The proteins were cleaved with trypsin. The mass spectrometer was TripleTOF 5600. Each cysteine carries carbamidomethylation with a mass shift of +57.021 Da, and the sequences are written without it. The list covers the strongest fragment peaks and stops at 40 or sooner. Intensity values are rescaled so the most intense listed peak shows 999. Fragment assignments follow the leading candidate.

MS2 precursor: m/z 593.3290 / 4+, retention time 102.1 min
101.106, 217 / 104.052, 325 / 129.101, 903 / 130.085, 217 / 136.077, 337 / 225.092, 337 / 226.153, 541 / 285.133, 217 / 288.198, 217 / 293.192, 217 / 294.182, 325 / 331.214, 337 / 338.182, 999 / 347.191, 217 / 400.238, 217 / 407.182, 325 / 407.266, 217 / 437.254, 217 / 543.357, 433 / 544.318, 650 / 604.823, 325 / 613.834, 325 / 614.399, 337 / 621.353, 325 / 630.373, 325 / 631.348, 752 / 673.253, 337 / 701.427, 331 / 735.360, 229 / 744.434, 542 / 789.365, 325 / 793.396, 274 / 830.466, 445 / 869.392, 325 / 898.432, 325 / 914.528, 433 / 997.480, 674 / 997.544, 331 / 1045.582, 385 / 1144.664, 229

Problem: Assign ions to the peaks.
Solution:
338.182	int(LSH)
129.101	y1-18
631.348	y5
997.480	b9
544.318	y4
744.434	y6
226.153	b2
914.528	y8
1045.582	y9
136.077	imm(Y)
104.052	imm(M)
294.182	y2
604.823	b11-18(2+)
613.834	b11(2+)
898.432	b8
1144.664	y10
735.360	b7
101.106	a1
130.085	y1-17
407.266	y3

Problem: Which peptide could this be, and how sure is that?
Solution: KPPPDEAYVKTVMAVLSHLFK - 99%

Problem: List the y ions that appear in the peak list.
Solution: y2, y3, y4, y5, y6, y8, y9 and y10.

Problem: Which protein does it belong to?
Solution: Glutathione S-transferase (A0A8C1VCI5), residues 203 to 223; number of other genes with the same peptide: 2.

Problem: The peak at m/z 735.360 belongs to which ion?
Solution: The peak at m/z 735.360 comes from b7, that is, the first 7 residues (KPPPDEA), charge 1+.